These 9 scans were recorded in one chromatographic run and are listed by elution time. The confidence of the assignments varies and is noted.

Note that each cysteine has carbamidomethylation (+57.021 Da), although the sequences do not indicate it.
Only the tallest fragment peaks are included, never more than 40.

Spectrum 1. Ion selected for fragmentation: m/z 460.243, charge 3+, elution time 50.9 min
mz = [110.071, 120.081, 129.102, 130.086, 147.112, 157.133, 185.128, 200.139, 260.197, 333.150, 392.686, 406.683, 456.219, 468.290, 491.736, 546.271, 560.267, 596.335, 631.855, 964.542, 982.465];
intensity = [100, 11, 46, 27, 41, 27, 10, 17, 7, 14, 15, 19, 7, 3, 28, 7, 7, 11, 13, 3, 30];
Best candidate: HRPCNFVAHLK (very strong, 99%)
PTMs: only the fixed ones; Source protein: Molybdenum cofactor biosynthesis protein B (moaB-I, Q88L15); Organism: Pseudomonas putida
Interpreted peaks: immonium H = 110.071, y(1)-H2O = 129.102, y(1) = 147.112, b(8) = 982.465, b(8)++ = 491.736, y(1)-NH3 = 130.086, b(6)++ = 406.683, b(5)++ = 333.150, immonium F = 120.081, b(7)++ = 456.219, y(2) = 260.197, b(9)++ = 560.267, y(4) = 468.290

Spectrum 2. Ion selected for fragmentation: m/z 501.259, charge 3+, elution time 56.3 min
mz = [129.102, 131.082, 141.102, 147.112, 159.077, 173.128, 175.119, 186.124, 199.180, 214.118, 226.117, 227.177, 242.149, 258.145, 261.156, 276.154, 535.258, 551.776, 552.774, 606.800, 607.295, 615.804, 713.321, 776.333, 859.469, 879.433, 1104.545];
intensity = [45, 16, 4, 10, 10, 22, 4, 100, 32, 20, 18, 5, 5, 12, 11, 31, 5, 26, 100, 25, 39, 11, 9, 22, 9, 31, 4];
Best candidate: ASIQNEADNGLKNK (strong, 90%)
PTMs: none; Source protein: Peptidyl-prolyl cis-trans isomerase (ppiB, Q88IU6); Organism: Pseudomonas putida
Interpreted peaks: y(1)-H2O = 129.102, y(11)-NH3++ = 607.295, y(10)++ = 551.776, y(11)-H2O++ = 606.800, y(2)++ = 131.082, y(11)++ = 615.804, y(2) = 261.156, b(2) = 159.077, y(1) = 147.112, y(8) = 859.469

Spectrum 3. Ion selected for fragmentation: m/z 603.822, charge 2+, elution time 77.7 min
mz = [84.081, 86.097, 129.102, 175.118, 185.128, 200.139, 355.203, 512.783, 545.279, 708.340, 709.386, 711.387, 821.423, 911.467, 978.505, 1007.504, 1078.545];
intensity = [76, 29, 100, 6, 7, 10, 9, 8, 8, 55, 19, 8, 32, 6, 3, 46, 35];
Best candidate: KAWIYNAGQR (very strong, 99%)
PTMs: none; Source protein: DUF1329 domain-containing protein (PP_0766, Q88PT2); Organism: Pseudomonas putida
Interpreted peaks: immonium K-NH3 = 84.081, y(6) = 708.340, y(8) = 1007.504, y(9) = 1078.545, y(7) = 821.423, immonium L/I = 86.097, b(2) = 200.139, y(5) = 545.279, y(1) = 175.118

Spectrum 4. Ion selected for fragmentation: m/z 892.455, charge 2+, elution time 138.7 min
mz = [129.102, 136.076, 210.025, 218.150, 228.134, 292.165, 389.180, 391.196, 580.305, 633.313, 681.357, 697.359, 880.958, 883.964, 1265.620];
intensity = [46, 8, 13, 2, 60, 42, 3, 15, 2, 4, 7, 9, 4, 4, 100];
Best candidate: LNYKPCVDITFGSAAK (strong, 90%)
PTMs: only the fixed ones; Source protein: Protein-glutamate methylesterase/protein-glutamine glutaminase of group 1 operon (cheB1, Q88EW5); Organism: Pseudomonas putida
Interpreted peaks: y(12) = 1265.620, b(2) = 228.134, y(1)-H2O = 129.102, int(YK) = 292.165, b(3) = 391.196, y(13)++ = 697.359, immonium Y = 136.076, y(7) = 681.357, y(12)++ = 633.313, y(6) = 580.305, y(2) = 218.150

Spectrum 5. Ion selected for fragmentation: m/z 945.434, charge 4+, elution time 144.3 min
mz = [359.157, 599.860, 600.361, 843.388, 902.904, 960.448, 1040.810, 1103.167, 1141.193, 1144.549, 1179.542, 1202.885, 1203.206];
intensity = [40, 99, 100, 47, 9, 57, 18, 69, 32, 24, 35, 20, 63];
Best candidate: TAADLGMTNSHFMNPTGLPHPEHYSSAHDMATLAR (weak, 60%)
Interpreted peaks: y(30)+++ = 1103.167, y(17)++ = 960.448, y(15)++ = 843.388, b(4) = 359.157, y(21)++ = 1144.549, y(33)+++ = 1202.885

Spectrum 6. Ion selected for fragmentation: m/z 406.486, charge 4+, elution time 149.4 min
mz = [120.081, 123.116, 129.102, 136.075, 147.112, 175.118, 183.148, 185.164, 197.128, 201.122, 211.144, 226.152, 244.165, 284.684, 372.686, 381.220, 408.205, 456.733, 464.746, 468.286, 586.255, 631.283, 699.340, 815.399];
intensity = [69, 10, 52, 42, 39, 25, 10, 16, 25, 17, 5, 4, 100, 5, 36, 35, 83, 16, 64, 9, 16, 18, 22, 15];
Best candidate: KYSDHIALPIQLPK (strong, 90%)
PTMs: none; Source protein: Chaperone protein HtpG (htpG, Q88FB9); Organism: Pseudomonas putida
Interpreted peaks: y(2) = 244.165, b(7)++ = 408.205, b(8)++ = 464.746, y(1)-H2O = 129.102, immonium Y = 136.075, y(1) = 147.112, b(6)++ = 372.686, b(5) = 631.283, b(7) = 815.399, int(LP-CO) = 183.148, int(LP) = 211.144, y(2)-H2O = 226.152

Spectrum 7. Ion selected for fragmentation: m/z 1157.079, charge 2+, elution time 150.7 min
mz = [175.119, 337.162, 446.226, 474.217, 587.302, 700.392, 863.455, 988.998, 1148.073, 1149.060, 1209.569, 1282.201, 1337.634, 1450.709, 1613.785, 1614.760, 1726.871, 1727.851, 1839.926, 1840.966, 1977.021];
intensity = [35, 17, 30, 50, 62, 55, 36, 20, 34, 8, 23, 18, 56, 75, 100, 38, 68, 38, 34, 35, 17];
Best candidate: AAGHHLLYLQSNAEYELIDR (strong, 90%)
PTMs: none; Source protein: 3-dehydroquinate dehydratase 1 (aroQ1, Q88QD4); Organism: Pseudomonas putida
Interpreted peaks: y(13) = 1613.785, y(12) = 1450.709, y(14) = 1726.871, b(6) = 587.302, y(11) = 1337.634, b(7) = 700.392, b(5) = 474.217, b(8) = 863.455, y(1) = 175.119, y(15) = 1839.926, prec-H2O++ = 1148.073, a(5) = 446.226, y(10) = 1209.569, y(16)++ = 988.998, b(4) = 337.162, y(16) = 1977.021

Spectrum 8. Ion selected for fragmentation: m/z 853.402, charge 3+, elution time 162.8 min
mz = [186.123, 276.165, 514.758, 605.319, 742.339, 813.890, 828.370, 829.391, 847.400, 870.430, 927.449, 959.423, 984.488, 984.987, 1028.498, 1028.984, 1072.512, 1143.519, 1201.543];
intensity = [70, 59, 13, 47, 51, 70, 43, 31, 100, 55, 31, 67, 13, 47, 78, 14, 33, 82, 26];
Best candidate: ERNDELAMLETLDTGKSYSETR (strong, 90%)
PTMs: none; Source protein: Betaine aldehyde dehydrogenase (betB, Q88CW7); Organism: Pseudomonas putida
Interpreted peaks: prec-H2O+++ = 847.400, y(10) = 1143.519, y(9) = 1028.498, int(GK) = 186.123, b(8) = 959.423, y(2) = 276.165, y(7) = 870.430, y(6) = 742.339, b(7) = 828.370, b(9) = 1072.512, y(8) = 927.449, b(10) = 1201.543, y(9)++ = 514.758

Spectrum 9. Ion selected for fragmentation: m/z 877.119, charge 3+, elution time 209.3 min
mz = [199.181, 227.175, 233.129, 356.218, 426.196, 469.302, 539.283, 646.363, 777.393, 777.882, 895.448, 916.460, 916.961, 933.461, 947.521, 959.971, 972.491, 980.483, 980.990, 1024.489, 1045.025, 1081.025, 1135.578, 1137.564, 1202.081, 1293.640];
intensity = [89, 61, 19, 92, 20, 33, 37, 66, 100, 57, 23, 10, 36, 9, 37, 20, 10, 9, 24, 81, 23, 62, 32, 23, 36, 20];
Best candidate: LIELLEESGIDELEIKEGEESVR (strong, 90%)
PTMs: none; Source protein: Biotin carboxyl carrier protein of acetyl-CoA carboxylase (accB, Q88QD5); Organism: Pseudomonas putida
Interpreted peaks: b(3) = 356.218, a(2) = 199.181, y(18)++ = 1024.489, y(19)++ = 1081.025, b(2) = 227.175, y(21)++ = 1202.081, b(4) = 469.302, y(16)++ = 895.448, y(20)++ = 1137.564, y(17)++ = 959.971, y(8) = 933.461

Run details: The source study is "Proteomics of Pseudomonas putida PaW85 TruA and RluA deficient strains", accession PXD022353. Sample: Pseudomonas putida KT2440. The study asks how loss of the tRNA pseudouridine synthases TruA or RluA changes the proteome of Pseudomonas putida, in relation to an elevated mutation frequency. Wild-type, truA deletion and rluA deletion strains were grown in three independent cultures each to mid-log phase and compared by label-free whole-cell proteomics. Proteins were proteolysed with trypsin. The mass spectrometer was LTQ Orbitrap XL.